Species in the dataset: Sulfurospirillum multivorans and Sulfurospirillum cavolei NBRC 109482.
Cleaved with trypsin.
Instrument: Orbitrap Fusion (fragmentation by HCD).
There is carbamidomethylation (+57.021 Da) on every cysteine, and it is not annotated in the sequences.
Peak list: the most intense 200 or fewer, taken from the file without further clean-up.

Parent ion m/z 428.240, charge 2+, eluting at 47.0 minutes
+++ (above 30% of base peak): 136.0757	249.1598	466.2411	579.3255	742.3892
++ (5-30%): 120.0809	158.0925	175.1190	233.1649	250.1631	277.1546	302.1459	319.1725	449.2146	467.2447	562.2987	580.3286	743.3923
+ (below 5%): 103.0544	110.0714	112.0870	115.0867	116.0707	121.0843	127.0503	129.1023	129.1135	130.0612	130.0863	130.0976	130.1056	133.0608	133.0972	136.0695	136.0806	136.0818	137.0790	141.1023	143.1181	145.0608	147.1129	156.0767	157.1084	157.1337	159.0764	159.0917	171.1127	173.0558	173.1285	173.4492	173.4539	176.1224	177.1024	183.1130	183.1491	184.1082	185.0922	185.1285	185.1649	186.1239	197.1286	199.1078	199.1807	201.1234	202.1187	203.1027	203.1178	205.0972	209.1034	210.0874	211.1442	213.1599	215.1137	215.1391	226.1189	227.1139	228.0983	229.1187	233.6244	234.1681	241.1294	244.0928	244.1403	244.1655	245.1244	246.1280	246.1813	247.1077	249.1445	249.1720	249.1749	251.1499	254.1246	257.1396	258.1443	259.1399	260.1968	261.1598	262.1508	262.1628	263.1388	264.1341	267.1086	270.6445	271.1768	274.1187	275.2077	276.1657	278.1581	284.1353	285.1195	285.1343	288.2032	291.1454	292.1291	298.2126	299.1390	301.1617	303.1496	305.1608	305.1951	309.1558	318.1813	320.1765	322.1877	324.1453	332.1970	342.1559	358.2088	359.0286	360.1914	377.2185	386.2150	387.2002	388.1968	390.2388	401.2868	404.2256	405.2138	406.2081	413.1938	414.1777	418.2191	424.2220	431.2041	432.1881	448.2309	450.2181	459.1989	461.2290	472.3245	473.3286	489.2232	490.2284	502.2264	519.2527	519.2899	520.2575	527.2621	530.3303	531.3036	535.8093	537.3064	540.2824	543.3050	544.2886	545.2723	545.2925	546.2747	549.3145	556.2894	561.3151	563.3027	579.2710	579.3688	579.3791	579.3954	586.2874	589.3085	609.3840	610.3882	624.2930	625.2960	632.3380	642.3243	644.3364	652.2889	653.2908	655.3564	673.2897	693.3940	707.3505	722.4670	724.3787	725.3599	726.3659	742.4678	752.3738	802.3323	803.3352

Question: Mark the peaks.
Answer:
175.1190	y1 +R
262.1508	y2 +S
319.1725	y3 +G
466.2411	y4 +F
233.6244	y4^2+
579.3255	y5 +L
742.3892	y6 +Y
277.1546	b2 +IY
390.2388	b3 +L
537.3064	b4 +F
157.1084	y1-H2O
158.0925	y1-NH3
244.1403	y2-H2O
245.1244	y2-NH3
301.1617	y3-H2O
302.1459	y3-NH3
448.2309	y4-H2O
449.2146	y4-NH3
561.3151	y5-H2O
562.2987	y5-NH3
724.3787	y6-H2O
725.3599	y6-NH3
249.1598	a2
127.0503	internal GS-H2O
145.0608	internal GS
177.1024	internal FG-CO
205.0972	internal FG
233.1649	internal LF-CO
261.1598	internal LF
274.1187	internal FGS-H2O
292.1291	internal FGS
318.1813	internal LFG
405.2138	internal LFGS
424.2220	internal YLF
112.0870	imm R-NH3
120.0809	imm F
129.1135	imm R
136.0757	imm Y
121.0843	imm F isotope
137.0790	imm Y isotope
176.1224	y1 isotope
234.1681	internal LF-CO isotope
246.1280	y2-NH3 isotope
250.1631	a2 isotope
262.1628	internal LF isotope
278.1581	b2 isotope
303.1496	y3-NH3 isotope
320.1765	y3 isotope
450.2181	y4-NH3 isotope
467.2447	y4 isotope
563.3027	y5-NH3 isotope
726.3659	y6-NH3 isotope
743.3923	y6 isotope

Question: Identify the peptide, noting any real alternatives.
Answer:
* IYLFGSR: secure, 99%
Probable co-eluting peptide: LSREEGNEALHALLR [z=4] - b2 201.1234, y2 288.2032, y3 401.2868, y4 472.3245, y5 609.3840, y6 722.4670